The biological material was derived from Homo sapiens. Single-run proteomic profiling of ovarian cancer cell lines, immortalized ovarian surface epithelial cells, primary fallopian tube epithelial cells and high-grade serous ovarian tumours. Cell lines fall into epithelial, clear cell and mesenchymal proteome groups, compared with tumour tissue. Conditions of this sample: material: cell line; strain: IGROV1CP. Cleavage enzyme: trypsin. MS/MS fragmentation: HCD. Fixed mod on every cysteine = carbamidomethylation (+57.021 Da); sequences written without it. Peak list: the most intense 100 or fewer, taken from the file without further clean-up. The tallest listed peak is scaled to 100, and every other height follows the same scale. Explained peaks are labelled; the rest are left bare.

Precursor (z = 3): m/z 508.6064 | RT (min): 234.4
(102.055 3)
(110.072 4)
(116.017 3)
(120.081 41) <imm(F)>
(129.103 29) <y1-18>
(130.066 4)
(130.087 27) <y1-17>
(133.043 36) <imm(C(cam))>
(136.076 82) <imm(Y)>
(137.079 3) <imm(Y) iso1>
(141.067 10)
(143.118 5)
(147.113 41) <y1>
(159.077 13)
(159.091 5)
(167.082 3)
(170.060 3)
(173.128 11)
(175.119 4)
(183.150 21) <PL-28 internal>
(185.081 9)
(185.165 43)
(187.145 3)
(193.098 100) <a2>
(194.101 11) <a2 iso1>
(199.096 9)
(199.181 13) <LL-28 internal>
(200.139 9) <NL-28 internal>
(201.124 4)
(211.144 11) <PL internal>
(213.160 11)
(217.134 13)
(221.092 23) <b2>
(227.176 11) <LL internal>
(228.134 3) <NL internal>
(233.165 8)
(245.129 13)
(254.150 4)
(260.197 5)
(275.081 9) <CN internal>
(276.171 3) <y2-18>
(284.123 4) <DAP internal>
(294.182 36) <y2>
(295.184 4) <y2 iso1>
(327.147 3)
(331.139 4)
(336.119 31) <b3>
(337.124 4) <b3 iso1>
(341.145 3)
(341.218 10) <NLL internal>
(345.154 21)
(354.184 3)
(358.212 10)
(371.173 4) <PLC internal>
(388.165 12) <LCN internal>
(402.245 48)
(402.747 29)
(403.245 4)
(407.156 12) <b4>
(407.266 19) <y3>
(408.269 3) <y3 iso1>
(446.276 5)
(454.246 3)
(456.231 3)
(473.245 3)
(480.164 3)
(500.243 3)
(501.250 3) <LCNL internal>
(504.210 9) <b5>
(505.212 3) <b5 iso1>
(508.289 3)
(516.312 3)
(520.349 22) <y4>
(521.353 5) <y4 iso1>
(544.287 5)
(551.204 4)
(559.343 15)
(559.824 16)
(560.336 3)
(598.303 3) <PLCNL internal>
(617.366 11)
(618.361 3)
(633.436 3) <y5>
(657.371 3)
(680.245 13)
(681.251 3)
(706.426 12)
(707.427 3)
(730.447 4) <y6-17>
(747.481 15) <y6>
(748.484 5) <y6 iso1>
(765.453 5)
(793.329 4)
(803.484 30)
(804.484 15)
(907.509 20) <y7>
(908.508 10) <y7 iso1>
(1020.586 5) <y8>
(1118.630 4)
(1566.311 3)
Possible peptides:
- GYDAPLCNLLLFK | 99%
Mods: only the fixed ones
Molecular formula: C71H110N16O19S
Calculated mass: 1522.7854 Da
Intensity explained: 59%
Bonds covered: 11 of 12
Measured neutral mass: 1522.797 Da
Order not shown by the fragments: G1-Y2